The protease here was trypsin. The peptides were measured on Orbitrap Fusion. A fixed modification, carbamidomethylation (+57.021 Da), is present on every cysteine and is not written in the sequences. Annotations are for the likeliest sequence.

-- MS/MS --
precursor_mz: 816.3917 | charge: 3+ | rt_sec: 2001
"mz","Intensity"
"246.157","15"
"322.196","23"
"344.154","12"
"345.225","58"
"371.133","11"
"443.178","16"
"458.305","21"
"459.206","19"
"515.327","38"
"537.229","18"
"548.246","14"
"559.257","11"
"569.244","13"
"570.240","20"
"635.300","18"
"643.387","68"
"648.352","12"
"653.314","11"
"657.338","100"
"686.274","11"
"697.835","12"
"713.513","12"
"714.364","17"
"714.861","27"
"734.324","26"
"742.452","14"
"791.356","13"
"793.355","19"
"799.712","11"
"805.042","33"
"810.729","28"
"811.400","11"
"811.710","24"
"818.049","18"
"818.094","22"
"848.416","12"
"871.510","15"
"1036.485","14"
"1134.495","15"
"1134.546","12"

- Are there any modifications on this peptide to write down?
  Negative.

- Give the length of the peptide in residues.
  Residue count: 22.

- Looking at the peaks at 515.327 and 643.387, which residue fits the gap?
  The residue matching the gap of 128.060 is glutamine (Q), residue mass 128.059.

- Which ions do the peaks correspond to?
  246.157 y(2); 345.225 y(3); 458.305 y(4); 515.327 y(5); 643.387 y(6); 322.196 y(6)++; 742.452 y(7); 871.510 y(8); 657.338 y(12)++; 714.364 y(13)++; 459.206 b(4); 734.324 b(6); 791.356 b(7); 1134.495 b(10); 848.416 y(16)-H2O++; 371.133 b(3)-NH3; 569.244 b(5)-H2O; 570.240 b(5)-NH3; 810.729 precursor-NH3+++; 344.154 int(QTN); 443.178 int(PTDE); 714.861 y(13)++ M+1

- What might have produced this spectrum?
  - QQMAQFGQTNPTDEEVQGIVAR (prob. 99%)

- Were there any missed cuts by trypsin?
  No missed cleavages.

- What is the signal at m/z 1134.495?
  It is b(10) at m/z 1134.495: the first 10 residues (QQMAQFGQTN), charge 1+.

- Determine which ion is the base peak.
  m/z 657.338 is y(12)++: the last 12 residues (PTDEEVQGIVAR), charge 2+.

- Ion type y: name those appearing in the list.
  y2, y3, y4, y5, y6, y7, y8, y12 and y13.